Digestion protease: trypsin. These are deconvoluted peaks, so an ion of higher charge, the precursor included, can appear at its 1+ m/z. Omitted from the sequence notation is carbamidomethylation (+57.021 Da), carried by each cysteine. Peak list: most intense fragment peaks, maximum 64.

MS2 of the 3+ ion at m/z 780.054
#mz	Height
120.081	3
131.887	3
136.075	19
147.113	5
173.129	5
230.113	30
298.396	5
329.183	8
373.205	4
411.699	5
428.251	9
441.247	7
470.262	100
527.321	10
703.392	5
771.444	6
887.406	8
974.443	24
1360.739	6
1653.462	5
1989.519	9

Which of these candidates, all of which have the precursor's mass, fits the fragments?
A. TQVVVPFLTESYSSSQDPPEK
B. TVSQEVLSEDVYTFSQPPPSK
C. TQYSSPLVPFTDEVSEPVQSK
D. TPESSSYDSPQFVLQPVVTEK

Option: A; peptide: TQVVVPFLTESYSSSQDPPEK.

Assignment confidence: very strong
Interpreted peaks:
| m/z | ion |
|---|---|
| 120.081 | Imm-F |
| 136.075 | Imm-Y |
| 147.113 | y1 |
| 230.113 | b2 |
| 329.183 | b3 |
| 373.205 | y3 |
| 428.251 | b4 |
| 470.262 | y4 |
| 527.321 | b5 |
| 771.444 | b7 |
| 887.406 | y8 |
| 974.443 | y9 |